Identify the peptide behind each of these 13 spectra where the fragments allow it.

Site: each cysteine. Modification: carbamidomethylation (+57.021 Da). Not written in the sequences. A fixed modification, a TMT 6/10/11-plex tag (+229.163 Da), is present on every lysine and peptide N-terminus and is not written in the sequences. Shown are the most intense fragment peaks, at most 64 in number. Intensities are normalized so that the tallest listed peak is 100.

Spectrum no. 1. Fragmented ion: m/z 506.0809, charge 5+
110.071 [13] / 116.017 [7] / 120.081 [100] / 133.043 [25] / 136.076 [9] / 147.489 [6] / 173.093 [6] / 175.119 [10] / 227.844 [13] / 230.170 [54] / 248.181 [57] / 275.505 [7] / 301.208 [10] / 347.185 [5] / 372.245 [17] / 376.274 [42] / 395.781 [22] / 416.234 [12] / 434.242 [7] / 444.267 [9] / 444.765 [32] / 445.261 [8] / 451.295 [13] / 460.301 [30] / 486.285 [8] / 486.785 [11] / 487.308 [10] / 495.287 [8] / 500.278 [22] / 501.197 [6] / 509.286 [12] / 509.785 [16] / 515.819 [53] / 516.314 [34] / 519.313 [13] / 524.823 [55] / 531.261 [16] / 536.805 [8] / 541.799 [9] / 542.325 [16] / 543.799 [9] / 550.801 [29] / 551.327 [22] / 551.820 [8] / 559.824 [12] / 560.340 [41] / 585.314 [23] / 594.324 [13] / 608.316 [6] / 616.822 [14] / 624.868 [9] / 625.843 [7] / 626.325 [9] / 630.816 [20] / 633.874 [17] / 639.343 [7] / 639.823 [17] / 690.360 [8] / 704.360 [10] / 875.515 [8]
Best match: ADDKE[Dehydrated]TCFAEEGKK, 45% or ADDKET[Dehydrated]CFAEEGKK, 40%
Species: Homo sapiens
Fragment matches, assuming the first: [(120.08, "imm F"), (133.04, "imm C(cam)"), (230.17, "whole tag"), (301.21, "b1"), (376.27, "y1"), (395.78, "y3^2"), (416.23, "b2"), (444.77, "b4^2"), (451.30, "y4-H2O^2"), (460.30, "y4^2"), (500.28, "b5^2"), (515.82, "y5-H2O^2"), (516.31, "y5-NH3^2"), (524.82, "y5^2"), (531.26, "b3"), (541.80, "b6-H2O^2"), (550.80, "b6^2"), (560.34, "y6^2"), (624.87, "y7-H2O^2"), (630.82, "b7^2"), (633.87, "y7^2"), (704.36, "b8^2")]

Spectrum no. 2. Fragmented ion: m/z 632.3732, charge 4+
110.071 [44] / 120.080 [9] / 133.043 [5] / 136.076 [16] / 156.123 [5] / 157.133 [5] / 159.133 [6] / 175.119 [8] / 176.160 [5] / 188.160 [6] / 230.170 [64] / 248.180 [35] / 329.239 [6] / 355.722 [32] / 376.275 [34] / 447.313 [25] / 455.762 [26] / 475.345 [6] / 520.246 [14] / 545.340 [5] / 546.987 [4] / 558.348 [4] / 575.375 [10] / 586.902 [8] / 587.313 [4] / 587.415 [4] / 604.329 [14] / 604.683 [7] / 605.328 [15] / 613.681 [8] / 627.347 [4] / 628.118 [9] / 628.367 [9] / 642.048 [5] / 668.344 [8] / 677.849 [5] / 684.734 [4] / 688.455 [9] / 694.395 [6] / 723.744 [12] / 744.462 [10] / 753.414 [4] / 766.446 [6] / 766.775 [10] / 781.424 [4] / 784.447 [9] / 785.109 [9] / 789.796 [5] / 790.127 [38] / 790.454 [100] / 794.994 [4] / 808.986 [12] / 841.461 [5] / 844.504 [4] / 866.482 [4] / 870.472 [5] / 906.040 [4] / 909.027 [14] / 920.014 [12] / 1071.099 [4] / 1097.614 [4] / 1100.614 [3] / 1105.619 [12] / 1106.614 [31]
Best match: VKKEWEEAELQAK + a sodium ion in place of a proton (+21.982 Da) (site open), 90%
Species: Homo sapiens
Fragment matches: [(230.17, "whole tag"), (329.24, "b1"), (376.28, "y1"), (447.31, "y2"), (455.76, "y6^2"), (558.35, "y3-NH3"), (575.38, "y3"), (586.90, "b4^2"), (613.68, "b9^3"), (628.12, "precursor-NH3^4"), (628.37, "precursor-NH3^4 isotope"), (677.85, "y9^2"), (688.46, "y4"), (744.46, "b6^2"), (808.99, "b7^2"), (844.50, "b8^2"), (920.01, "b9^2")]

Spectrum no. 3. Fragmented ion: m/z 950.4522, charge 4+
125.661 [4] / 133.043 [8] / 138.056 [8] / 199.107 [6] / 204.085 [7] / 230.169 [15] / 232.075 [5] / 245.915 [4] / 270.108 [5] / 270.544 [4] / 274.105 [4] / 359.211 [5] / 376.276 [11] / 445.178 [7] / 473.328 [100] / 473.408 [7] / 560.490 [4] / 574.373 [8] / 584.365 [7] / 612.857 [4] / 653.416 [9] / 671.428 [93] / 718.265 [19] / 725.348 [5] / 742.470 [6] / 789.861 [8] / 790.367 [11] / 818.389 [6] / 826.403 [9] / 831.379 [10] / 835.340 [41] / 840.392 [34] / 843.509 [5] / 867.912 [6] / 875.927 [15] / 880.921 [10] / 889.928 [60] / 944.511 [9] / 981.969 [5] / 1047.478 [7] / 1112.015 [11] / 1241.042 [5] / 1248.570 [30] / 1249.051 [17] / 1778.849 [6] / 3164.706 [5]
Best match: ESCNDPCKETVPSMETGDLCADTAPTPK at M+1, 99%
Species: Homo sapiens
Fragment matches: [(133.04, "imm C(cam)"), (199.11, "PT internal"), (230.17, "whole tag"), (232.08, "CA internal"), (274.11, "TGD internal"), (359.21, "b1"), (376.28, "y1"), (445.18, "PSME internal"), (473.33, "y2"), (574.37, "y3"), (653.42, "y4-H2O"), (671.43, "y4"), (725.35, "b8^2"), (742.47, "y5"), (789.86, "b9^2"), (790.37, "b9^2 isotope"), (831.38, "b10-H2O^2"), (835.34, "b5"), (840.39, "b10^2"), (843.51, "y6"), (880.92, "b11-H2O^2"), (889.93, "b11^2"), (944.51, "PCKETV internal"), (981.97, "b13^2"), (1047.48, "b14^2"), (1112.02, "b15^2"), (1248.57, "b18^2"), (1778.85, "b11")]

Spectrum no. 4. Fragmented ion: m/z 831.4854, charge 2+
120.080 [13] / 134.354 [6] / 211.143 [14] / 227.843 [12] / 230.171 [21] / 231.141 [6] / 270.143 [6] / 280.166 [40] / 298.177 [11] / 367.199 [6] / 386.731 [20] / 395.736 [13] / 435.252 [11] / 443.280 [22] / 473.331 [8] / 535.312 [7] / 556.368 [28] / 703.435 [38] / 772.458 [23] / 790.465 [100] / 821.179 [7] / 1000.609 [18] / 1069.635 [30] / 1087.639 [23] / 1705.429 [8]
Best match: NVIFSPLSISTALA, 90%
Mass error: -2.4 ppm
Species: Homo sapiens
Fragment matches: [(120.08, "imm F"), (211.14, "PL internal"), (230.17, "whole tag"), (280.17, "SPL-H2O internal"), (298.18, "SPL internal"), (443.28, "b2"), (556.37, "b3"), (703.44, "b4"), (772.46, "b5-H2O"), (790.47, "b5"), (1000.61, "b7"), (1069.64, "b8-H2O"), (1087.64, "b8")]

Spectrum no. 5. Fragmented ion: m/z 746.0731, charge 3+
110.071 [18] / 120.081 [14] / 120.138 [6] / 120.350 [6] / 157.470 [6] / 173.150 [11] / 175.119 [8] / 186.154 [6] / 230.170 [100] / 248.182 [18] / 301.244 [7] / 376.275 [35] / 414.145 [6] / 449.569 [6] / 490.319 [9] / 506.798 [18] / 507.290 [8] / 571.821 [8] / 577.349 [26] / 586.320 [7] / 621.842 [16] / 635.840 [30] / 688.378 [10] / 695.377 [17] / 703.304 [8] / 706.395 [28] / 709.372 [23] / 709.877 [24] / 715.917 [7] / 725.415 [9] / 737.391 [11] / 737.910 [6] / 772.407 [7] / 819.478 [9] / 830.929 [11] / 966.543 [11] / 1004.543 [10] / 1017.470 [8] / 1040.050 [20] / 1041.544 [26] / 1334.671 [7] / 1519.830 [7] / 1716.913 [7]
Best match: VNKDD[Dehydrated]EEFIESNK, 40% or VNKD[Dehydrated]DEEFIESNK, 40%
Fragment matches, assuming the first: [(120.08, "imm F"), (230.17, "whole tag"), (301.24, "a1"), (376.28, "y1"), (490.32, "y2"), (506.80, "b5^2"), (577.35, "y3"), (635.84, "b7^2"), (688.38, "y4-H2O"), (706.40, "y4"), (709.37, "b8^2"), (709.88, "b8^2 isotope"), (819.48, "y5"), (966.54, "y6")]

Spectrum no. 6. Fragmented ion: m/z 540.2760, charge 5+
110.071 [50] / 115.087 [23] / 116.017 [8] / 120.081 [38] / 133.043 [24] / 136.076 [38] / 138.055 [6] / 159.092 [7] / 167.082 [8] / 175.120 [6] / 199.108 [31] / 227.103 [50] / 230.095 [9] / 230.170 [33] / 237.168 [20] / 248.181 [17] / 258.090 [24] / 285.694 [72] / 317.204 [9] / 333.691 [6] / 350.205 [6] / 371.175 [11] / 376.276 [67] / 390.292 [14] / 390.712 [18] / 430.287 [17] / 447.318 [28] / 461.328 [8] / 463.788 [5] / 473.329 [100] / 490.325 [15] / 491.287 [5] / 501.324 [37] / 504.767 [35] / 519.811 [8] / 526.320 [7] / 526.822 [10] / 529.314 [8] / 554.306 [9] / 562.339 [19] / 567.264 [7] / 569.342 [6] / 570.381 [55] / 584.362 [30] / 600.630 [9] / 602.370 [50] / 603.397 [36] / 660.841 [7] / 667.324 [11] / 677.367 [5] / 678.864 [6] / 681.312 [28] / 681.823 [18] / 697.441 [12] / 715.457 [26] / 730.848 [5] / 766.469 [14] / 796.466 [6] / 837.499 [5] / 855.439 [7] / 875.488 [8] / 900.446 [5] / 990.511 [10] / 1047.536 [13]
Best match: SLATLCDGPCPCLPEPEPPK at M+1, 99%
Species: Homo sapiens
Fragment matches: [(133.04, "imm C(cam)"), (199.11, "PE-CO internal"), (227.10, "PE internal"), (230.10, "PC-CO internal"), (230.17, "whole tag"), (237.17, "y2^2"), (258.09, "PC internal"), (285.69, "y3^2"), (317.20, "b1"), (371.18, "PCL internal"), (376.28, "y1"), (430.29, "b2"), (473.33, "y2"), (501.32, "b3"), (570.38, "y3"), (584.36, "b4-H2O"), (602.37, "b4"), (697.44, "b5-H2O"), (715.46, "b5"), (875.49, "b6"), (990.51, "b7"), (1047.54, "b8")]

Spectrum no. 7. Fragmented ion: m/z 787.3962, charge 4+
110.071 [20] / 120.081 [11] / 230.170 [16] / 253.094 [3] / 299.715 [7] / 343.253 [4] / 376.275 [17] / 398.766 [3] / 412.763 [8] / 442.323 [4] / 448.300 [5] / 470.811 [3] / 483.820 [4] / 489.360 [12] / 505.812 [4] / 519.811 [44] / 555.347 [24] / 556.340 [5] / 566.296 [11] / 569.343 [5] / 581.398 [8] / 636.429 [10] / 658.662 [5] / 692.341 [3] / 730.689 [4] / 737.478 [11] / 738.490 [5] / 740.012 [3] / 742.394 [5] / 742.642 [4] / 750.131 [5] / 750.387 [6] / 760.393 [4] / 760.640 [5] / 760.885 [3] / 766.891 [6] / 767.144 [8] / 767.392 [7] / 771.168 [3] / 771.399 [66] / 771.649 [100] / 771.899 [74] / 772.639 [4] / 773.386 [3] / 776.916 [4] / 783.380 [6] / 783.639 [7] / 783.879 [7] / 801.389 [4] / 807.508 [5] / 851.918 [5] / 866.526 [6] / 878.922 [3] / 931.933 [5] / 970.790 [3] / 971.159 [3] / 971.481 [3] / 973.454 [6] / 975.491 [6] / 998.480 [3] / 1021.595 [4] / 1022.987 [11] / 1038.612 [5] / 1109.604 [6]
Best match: LVRPEVDVM[Oxidation]CTAFHDNEETFLK with a sodium ion in place of a proton (+21.982 Da) (unlocalised), 90%
Species: Homo sapiens
Fragment matches: [(110.07, "imm H"), (120.08, "imm F"), (230.17, "whole tag"), (299.72, "b3^2"), (343.25, "b1"), (376.28, "y1"), (412.76, "b5^2"), (442.32, "b2"), (489.36, "y2"), (519.81, "b7^2"), (566.30, "y7^2"), (569.34, "b8^2"), (581.40, "b3-NH3"), (636.43, "y3"), (692.34, "y9^2"), (737.48, "y4"), (771.40, "precursor-CH4SO^4"), (771.65, "precursor-CH4SO^4 isotope"), (771.90, "precursor-CH4SO^4 2nd isotope"), (801.39, "y11^2"), (851.92, "y12^2"), (866.53, "y5"), (931.93, "y13^2"), (1021.60, "b7-NH3"), (1038.61, "b7")]

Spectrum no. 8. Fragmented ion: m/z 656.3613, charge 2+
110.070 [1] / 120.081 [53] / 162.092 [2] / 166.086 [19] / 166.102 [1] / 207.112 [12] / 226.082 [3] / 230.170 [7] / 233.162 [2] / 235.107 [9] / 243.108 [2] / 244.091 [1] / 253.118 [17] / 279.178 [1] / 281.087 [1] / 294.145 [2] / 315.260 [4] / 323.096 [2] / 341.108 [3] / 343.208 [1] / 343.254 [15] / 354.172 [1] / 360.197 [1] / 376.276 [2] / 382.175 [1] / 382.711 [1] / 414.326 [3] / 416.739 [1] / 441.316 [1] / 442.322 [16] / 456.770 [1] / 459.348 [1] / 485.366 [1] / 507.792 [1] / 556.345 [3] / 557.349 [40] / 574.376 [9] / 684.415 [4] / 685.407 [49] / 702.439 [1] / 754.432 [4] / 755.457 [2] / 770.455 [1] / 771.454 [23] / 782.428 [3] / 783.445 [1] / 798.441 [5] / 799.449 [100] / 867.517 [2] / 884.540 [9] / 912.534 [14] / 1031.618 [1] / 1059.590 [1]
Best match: LVDQNIFSF, 99%
Mass error: +0.5 ppm
Species: Homo sapiens
Fragment matches: [(120.08, "imm F"), (166.09, "y1"), (230.17, "whole tag"), (235.11, "y2-H2O"), (243.11, "QN internal"), (244.09, "DQ internal"), (253.12, "y2"), (315.26, "a1"), (343.25, "b1"), (382.18, "y3-H2O"), (414.33, "a2"), (442.32, "b2"), (557.35, "b3"), (685.41, "b4"), (771.45, "a5"), (782.43, "b5-NH3"), (799.45, "b5"), (884.54, "a6"), (912.53, "b6")]

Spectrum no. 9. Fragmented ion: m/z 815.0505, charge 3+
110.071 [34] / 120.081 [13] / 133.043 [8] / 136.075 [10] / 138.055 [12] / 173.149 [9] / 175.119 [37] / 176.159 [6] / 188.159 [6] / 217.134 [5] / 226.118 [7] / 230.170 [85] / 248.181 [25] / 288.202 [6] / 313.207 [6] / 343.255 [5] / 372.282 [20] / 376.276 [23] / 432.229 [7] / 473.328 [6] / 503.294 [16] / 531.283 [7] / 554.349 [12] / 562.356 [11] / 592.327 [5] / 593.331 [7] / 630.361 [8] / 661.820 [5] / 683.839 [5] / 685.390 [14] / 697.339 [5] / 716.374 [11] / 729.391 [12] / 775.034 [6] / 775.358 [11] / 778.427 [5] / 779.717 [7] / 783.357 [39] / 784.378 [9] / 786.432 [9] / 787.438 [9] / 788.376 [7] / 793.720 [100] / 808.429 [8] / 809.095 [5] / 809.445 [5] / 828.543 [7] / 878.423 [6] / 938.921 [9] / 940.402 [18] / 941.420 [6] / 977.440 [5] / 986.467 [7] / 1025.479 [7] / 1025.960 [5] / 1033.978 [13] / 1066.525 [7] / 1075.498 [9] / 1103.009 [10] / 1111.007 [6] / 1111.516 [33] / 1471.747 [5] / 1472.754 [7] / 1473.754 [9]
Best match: unassigned

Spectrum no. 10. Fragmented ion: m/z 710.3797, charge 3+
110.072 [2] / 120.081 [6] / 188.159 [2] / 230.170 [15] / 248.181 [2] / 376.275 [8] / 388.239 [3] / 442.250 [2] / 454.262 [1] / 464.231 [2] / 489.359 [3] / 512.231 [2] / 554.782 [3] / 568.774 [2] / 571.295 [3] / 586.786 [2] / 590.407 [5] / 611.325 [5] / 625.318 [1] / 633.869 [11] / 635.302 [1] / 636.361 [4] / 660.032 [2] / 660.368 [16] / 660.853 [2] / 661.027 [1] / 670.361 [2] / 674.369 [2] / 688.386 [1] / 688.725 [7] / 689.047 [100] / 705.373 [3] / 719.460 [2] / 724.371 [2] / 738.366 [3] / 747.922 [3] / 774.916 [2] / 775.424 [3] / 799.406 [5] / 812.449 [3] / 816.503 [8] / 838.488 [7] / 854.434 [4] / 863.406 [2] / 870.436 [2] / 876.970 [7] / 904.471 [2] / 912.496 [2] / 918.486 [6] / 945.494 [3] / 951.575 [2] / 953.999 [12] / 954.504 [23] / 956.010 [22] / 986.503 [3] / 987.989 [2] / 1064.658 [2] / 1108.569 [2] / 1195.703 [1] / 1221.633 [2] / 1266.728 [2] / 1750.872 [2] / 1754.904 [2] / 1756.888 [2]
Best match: M[Oxidation]EEVEAMLLPETLK with a sodium ion in place of a proton (+21.982 Da); the site is not settled, 90%
Species: Homo sapiens
Fragment matches: [(230.17, "whole tag"), (376.28, "y1"), (442.25, "b2-CH4SO"), (489.36, "y2"), (571.30, "b3-CH4SO"), (590.41, "y3"), (633.87, "y9^2"), (635.30, "b3"), (670.36, "b4-CH4SO"), (689.05, "precursor-CH4SO^3"), (747.92, "y11^2"), (799.41, "b5-CH4SO"), (812.45, "y12^2"), (838.49, "y5"), (863.41, "b5"), (876.97, "y13^2"), (951.58, "y6"), (1064.66, "y7"), (1195.70, "y8"), (1266.73, "y9")]

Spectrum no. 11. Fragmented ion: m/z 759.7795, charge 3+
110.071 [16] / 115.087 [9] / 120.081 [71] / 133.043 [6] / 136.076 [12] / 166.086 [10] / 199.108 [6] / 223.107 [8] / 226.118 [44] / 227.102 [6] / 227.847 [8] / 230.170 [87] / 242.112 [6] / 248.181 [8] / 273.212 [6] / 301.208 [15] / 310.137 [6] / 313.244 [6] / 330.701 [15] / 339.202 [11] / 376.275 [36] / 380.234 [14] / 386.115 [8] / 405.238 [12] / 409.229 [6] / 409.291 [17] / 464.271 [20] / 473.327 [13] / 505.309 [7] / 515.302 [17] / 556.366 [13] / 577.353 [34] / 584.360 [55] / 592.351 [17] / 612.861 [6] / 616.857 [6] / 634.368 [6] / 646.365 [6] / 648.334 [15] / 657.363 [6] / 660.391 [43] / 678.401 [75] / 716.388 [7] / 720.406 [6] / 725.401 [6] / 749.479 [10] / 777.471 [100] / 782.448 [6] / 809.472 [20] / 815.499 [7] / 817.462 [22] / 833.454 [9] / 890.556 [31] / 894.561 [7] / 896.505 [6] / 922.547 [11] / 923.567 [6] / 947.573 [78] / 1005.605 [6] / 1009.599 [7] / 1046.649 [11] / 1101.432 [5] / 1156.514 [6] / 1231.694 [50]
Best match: AYLTVLGVPEKPQISGF, 99%
Mass error: -0.8 ppm
Species: Homo sapiens
Fragment matches: [(120.08, "imm F"), (136.08, "imm Y"), (166.09, "y1"), (199.11, "PE-CO internal"), (223.11, "y2"), (226.12, "PQ internal"), (227.10, "PE internal"), (230.17, "whole tag"), (273.21, "a1"), (301.21, "b1"), (310.14, "y3"), (339.20, "PQI internal"), (464.27, "b2"), (577.35, "b3"), (584.36, "PEK internal"), (648.33, "y6"), (657.36, "y10-NH3^2"), (660.39, "b4-H2O"), (678.40, "b4"), (749.48, "a5"), (777.47, "b5"), (809.47, "PEKPQ internal"), (815.50, "b11^2"), (890.56, "b6"), (947.57, "b7"), (1005.61, "y7"), (1046.65, "b8"), (1231.69, "y9")]

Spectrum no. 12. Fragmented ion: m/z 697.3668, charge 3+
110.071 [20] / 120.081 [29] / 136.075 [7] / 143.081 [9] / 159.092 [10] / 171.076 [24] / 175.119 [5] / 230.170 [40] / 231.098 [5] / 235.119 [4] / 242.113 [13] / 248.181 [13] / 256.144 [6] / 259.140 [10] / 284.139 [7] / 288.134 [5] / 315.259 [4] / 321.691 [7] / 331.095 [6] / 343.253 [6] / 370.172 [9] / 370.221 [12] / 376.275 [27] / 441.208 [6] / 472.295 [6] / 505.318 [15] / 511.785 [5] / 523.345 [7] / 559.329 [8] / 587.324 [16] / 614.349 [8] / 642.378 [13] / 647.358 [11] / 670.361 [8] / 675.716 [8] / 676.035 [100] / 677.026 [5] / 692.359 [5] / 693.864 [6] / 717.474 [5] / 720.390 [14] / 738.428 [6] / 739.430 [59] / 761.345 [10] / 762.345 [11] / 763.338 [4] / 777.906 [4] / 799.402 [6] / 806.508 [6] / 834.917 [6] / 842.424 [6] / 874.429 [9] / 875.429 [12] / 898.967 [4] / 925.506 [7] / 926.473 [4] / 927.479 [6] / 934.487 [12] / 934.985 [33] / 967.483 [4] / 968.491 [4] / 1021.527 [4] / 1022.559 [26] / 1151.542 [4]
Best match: LEDM[Oxidation]EQALSPSVFK with a sodium ion in place of a proton (+21.982 Da); the site is not settled, 40%
Fragment matches: [(120.08, "imm F"), (230.17, "whole tag"), (315.26, "a1"), (343.25, "b1"), (376.28, "y1"), (472.30, "b2"), (523.35, "y2"), (559.33, "a3"), (587.32, "b3"), (670.36, "y10-NH3^2"), (676.04, "precursor-CH4SO^3"), (806.51, "y5"), (842.42, "y13-CH4SO^2"), (874.43, "y13^2")]

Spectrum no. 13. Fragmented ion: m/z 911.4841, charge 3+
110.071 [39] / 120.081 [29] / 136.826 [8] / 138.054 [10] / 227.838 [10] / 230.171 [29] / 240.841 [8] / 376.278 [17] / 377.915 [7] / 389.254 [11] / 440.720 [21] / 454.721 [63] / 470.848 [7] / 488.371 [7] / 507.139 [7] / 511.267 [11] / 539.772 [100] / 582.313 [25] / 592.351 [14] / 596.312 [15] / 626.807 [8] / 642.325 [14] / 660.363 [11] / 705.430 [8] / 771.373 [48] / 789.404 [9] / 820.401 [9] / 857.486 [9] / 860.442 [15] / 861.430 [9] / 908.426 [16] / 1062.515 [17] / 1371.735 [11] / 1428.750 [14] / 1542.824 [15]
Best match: GPEEEHLGILGPVIW[Oxidation]AEVGDTIR, 75%
Fragment matches: [(110.07, "imm H"), (230.17, "whole tag"), (389.25, "y3"), (454.72, "b6^2"), (511.27, "b7^2"), (539.77, "b8^2"), (596.31, "b9^2"), (642.33, "b4"), (660.36, "y6"), (771.37, "b5"), (789.40, "y7"), (860.44, "y8"), (908.43, "b6"), (1062.52, "y9"), (1371.74, "y12"), (1428.75, "y13")]

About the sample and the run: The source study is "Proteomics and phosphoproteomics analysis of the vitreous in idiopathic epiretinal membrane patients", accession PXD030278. Sample origin: Homo sapiens. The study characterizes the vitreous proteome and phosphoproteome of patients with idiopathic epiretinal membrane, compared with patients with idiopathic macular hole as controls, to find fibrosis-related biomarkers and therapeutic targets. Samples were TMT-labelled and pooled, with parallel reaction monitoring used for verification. Sample conditions: material: vitreous humor. Digestion was done with trypsin. MS/MS on Orbitrap Exploris 480, fragmentation by HCD.